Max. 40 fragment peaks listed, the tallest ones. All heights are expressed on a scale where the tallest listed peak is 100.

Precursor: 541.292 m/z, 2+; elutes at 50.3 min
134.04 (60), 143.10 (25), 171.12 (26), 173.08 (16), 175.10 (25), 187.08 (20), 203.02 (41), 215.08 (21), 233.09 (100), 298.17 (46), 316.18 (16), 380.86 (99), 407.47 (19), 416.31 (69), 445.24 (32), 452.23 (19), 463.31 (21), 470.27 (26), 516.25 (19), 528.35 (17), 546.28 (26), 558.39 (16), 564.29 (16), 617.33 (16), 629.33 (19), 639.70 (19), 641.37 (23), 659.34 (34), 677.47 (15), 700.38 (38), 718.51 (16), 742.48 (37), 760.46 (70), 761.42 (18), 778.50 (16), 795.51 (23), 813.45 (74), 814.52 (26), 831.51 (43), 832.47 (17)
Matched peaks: y1 at 134.04, a2 at 175.10, b2 at 203.02, y2-H2O at 215.08, y2 at 233.09, b3-H2O at 298.17, b3 at 316.18, b4-H2O at 445.24, b4 at 463.31, b5-H2O at 546.28, b5 at 564.29, b6-H2O at 659.34, b6 at 677.47, b7-H2O at 760.46, b7-H2O M+1 at 761.42, b7 at 778.50, b8-H2O at 831.51, b8-H2O M+1 at 832.47
Call: TTIFTLTAVD (99%)
Mods: none; Formula: C49H80N10O17; Cleavages seen: 8 of 9; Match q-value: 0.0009; Source protein: HYR domain-containing protein (Ccel_3197, B8I0G1); Position in protein: 412-421; Species: Ruminiclostridium cellulolyticum; Neutral mass: 1080.569 Da; Peptide ends: one end was not made by the enzyme; Order not shown by the fragments: none

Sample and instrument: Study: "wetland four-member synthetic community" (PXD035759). Experimental condition: organism: Ruminiclostridium cellulolyticum + Desulfovibrio vulgaris + Methanospirillum hungatei + Methanosaeta concilii; strain: H10 + Hildenborough + JF-1 + GP6; material: cells (quad-culture cell pellet); medium: modified VM medium with 10 g/L cellulose. Proteins were cut into peptides with trypsin. Mass spectrometer LTQ Orbitrap Elite, fragmentation HCD. Fragment m/z values are accurate only to about 0.5.